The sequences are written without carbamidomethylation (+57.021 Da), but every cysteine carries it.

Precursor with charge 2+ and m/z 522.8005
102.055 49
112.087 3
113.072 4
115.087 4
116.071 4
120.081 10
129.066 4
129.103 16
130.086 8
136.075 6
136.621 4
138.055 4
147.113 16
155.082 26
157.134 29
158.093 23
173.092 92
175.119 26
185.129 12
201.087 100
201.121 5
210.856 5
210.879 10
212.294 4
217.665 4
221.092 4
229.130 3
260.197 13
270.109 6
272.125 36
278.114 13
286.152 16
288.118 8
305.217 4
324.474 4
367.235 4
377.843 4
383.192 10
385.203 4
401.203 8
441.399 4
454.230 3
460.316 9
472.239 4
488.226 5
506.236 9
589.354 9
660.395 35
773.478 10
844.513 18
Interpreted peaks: y1 147.11, y2 260.20, y4 460.32, y5 589.35, y6 660.40, y7 773.48, y8 844.51, b2 201.09, b3 272.13, b4 385.20, y1-H2O 129.10, y1-NH3 130.09, a2 173.09, int(AI-CO) 157.13, int(AI) 185.13, int(AES-H2O) 270.11, int(AES) 288.12, int(IAES) 401.20, immonium E 102.06
Sequence: AEAIAESLLK - high
Chemical formula: C46H81N11O16
Calculated monoisotopic mass: 1043.5863 Da
Precursor error: +0.2 ppm
Matched intensity: 67%
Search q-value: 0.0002
Observed mass: 1043.586 Da
Order taken from the database: A1-E2, S7-L8

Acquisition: The specimen is from Cupriavidus necator H16. Digestion was done with trypsin. Analysis was carried out on Q Exactive HF. These are deconvoluted peaks, so an ion of higher charge, the precursor included, can appear at its 1+ m/z.